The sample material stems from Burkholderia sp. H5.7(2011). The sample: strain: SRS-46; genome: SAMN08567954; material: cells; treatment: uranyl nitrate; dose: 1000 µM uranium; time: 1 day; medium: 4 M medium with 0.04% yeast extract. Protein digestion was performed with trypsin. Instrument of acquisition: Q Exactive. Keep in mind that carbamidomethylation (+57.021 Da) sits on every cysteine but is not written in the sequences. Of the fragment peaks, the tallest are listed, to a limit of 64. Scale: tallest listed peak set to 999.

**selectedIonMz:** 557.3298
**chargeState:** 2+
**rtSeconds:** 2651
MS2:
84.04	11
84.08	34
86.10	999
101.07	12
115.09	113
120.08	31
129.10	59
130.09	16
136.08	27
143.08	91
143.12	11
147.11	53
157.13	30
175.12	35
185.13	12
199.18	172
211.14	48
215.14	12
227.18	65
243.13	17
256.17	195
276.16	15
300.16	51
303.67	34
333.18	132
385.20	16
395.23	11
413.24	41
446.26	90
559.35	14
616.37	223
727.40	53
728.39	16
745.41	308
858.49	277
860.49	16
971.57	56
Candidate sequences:
1. AAIIEGLLGEK, 99%
Modified residues: none
Formula: C50H88N12O16
Calculated monoisotopic mass: 1112.6441 Da
Precursor error: +0.8 ppm
Share of listed intensity explained: 92%
Backbone bonds with an ion: 9 of 10
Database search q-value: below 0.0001
Neutral mass: 1112.645 Da
Assignments: [(147.11, "y_1"), (276.16, "y_2"), (333.18, "y_3"), (446.26, "y_4"), (559.35, "y_5"), (616.37, "y_6"), (745.41, "y_7"), (858.49, "y_8"), (971.57, "y_9"), (143.08, "b_2"), (256.17, "b_3"), (129.10, "y_1-H2O"), (130.09, "y_1-NH3"), (727.40, "y_7-H2O"), (115.09, "a_2"), (157.13, "int(AI-CO)"), (185.13, "int(AI)"), (199.18, "int(II-CO)"), (215.14, "int(IE-CO)"), (227.18, "int(II)"), (243.13, "int(IE)"), (300.16, "int(IEG)"), (413.24, "int(IIEG)"), (84.04, "imm. E-H2O"), (84.08, "imm. K-NH3"), (86.10, "imm. L/I")]